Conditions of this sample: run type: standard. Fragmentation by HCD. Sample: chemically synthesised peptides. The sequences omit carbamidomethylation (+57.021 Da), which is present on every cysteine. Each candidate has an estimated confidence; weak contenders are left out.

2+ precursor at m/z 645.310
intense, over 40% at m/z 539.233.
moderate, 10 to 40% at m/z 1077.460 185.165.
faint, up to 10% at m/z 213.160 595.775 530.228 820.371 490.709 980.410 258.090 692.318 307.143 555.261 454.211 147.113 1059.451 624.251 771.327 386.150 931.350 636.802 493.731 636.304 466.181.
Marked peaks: 147.113 = y1 | 307.143 = y2 | 454.211 = y3 | 555.261 = y4 | 692.318 = y5 | 820.371 = y6 | 980.410 = y7 | 490.709 = y7++ | 1077.460 = y8 | 539.233 = y8++ | 595.775 = y9++ | 213.160 = b2 | 1059.451 = y8-H2O | 530.228 = y8-H2O++ | 185.165 = a2 | 636.304 = precursor-H2O++ | 636.802 = precursor-NH3++ | 258.090 = internal-PC | 386.150 = internal-PCQ | 624.251 = internal-PCQHT | 771.327 = internal-PCQHTF
Best hit: VLPCQHTFCK 0.99
Modifications: only the fixed ones
Observed mass: 1288.605 Da